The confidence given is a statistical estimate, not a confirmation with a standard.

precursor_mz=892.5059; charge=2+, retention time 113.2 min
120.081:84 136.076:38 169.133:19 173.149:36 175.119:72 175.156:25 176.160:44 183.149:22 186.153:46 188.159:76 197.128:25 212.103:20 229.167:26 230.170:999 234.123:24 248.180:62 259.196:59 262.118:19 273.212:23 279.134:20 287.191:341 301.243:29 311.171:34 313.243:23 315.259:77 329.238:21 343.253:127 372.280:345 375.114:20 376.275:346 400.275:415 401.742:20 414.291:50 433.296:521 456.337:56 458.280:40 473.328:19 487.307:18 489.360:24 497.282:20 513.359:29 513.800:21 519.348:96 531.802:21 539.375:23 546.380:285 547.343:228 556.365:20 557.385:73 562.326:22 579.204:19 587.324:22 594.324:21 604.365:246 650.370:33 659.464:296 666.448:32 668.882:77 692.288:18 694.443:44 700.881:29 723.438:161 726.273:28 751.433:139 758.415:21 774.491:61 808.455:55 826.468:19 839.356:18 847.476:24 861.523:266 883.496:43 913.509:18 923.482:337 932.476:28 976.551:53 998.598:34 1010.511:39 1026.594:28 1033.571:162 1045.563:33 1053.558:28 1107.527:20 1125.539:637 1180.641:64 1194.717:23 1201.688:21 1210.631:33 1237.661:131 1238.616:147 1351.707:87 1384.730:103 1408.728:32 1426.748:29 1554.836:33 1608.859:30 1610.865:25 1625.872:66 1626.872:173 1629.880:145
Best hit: [TMT6plex]-GIFGFGDSDIIGK[TMT6plex]
Assignment confidence: 0.99
Error: +2.8 ppm
Backbone bonds with an ion: 12 of 12
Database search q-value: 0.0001
Taxon: Drosophila melanogaster
Stretches of unproven order: none
Ions assigned: 230.17 = whole tag | 1125.54 = b9 | 433.30 = y2 | 400.28 = b2 | 376.28 = y1 | 372.28 = a2 | 287.19 = b1 | 923.48 = b7 | 659.46 = y4 | 546.38 = y3 | 861.52 = y6 | 604.37 = b4 | 547.34 = b3 | 1033.57 = y8 | 723.44 = a5 | 1238.62 = b10 | 751.43 = b5 | 1237.66 = y10 | 1384.73 = y11 | 519.35 = a3 | 1351.71 = b11 | 120.08 = F immonium | 1180.64 = y9 | 774.49 = y5 | 259.20 = a1 | 808.46 = b6 | 976.55 = y7 | 883.50 = parent-18^2 | 1010.51 = b8 | 1210.63 = a10 | 1408.73 = b12 | 375.11 = internal GDSD | 1107.53 = b9-18 | 262.12 = internal GFG

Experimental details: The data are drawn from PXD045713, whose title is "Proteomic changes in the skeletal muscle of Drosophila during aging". The sample was sourced from Drosophila melanogaster. Conditions of this sample: run type: fraction series; strain: w1118; material: thorax (skeletal muscle), male; mixed conditions: age 1 week and 8 weeks; fraction: 6. Proteins were digested with trypsin. Peptides were fragmented with HCD and the spectra were recorded on Orbitrap Fusion.